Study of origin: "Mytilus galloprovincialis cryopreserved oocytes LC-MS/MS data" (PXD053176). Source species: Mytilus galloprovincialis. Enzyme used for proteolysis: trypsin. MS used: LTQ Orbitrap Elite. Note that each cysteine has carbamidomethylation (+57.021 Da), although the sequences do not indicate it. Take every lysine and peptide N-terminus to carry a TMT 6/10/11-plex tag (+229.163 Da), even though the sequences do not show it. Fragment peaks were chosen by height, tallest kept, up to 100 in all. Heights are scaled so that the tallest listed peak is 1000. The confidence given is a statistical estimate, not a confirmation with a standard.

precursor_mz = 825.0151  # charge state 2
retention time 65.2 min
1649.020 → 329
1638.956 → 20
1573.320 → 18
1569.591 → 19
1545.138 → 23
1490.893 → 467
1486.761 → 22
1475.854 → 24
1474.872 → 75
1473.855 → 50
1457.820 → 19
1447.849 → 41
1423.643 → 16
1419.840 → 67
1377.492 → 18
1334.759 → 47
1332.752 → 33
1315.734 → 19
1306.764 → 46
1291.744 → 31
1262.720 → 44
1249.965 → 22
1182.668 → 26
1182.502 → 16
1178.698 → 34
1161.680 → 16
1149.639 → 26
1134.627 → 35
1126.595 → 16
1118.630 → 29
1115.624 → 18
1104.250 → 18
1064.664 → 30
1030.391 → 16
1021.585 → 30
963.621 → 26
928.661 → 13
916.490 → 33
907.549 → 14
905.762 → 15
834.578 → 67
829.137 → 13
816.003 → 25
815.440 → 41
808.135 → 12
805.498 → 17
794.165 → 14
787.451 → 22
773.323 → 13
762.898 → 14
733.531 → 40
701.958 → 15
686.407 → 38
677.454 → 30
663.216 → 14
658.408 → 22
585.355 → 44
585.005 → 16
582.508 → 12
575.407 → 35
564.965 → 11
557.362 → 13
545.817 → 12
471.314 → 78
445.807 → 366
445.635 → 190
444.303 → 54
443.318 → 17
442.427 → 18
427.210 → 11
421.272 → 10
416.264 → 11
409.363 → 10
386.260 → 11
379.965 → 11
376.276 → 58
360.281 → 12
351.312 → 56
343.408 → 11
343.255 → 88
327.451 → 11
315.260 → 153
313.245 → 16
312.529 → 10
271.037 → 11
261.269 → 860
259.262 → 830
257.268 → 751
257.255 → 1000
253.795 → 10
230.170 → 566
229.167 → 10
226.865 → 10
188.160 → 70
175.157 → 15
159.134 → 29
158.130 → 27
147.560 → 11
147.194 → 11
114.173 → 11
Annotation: 376.276 = y1+ | 733.531 = y2+ | 834.578 = y3+ | 963.621 = y4+ | 1064.664 = y5+ | 1178.698 = y6+ | 1306.764 = y7+ | 343.255 = b1+ | 471.314 = b2+ | 585.355 = b3+ | 686.407 = b4+ | 815.440 = b5+ | 916.490 = b6+ | 1161.680 = y6-NH3+ | 315.260 = a1+ | 443.318 = a2+ | 557.362 = a3+ | 658.408 = a4+ | 787.451 = a5+ | 816.003 = parent-H2O++ | 1649.020 = parent+ | 230.170 = whole tag
Call: LQNTQ(deam)TKK
Match confidence: 90%
Modifications: deamidation on Q5
Elemental formula: C64[13C]12H132N15[15N]3O21
Calculated mass: 1648.0128 Da
Precursor mass error: +1.7 ppm
Explained intensity: 23%
Backbone bonds with an ion: 7 of 7
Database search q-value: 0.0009
Residues the ladder does not order: none